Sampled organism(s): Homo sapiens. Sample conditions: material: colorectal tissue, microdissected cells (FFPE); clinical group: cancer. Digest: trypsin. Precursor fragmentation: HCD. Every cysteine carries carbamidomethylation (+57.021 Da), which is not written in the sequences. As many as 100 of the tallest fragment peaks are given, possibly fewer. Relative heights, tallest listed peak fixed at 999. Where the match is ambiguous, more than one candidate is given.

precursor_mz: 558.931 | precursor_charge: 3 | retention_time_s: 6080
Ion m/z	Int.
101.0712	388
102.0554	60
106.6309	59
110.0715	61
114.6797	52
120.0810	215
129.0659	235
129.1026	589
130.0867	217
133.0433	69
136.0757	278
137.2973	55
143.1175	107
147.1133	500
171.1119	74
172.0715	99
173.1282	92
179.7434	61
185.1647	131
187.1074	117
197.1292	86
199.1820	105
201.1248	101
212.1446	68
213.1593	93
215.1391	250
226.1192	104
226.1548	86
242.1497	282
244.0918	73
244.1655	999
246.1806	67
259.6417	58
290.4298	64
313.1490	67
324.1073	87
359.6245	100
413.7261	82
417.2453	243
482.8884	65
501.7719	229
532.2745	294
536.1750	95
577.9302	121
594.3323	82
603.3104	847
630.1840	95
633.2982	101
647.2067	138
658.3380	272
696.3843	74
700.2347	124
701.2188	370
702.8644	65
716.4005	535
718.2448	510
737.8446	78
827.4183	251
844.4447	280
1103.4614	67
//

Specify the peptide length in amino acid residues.
Residues: 15.

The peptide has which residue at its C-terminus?
The residue is lysine (K).

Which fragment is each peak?
147.11	y1
246.18	y2
417.25	y4
532.27	y5
603.31	y6
716.40	y7
844.44	y8
244.09	b2
647.21	b5
718.24	b6
129.10	y1-18
130.09	y1-17
827.42	y8-17
413.73	y8-18^2+
630.18	b5-17
700.23	b6-18
701.22	b6-17
101.07	a1
172.07	internal-GN
242.15	internal-LQ
133.04	immonium C(cam)

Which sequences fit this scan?
QDCDQALQLADGNVK
Reliability: secure, 99%

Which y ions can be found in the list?
y1, y2, y4, y5, y6, y7 and y8.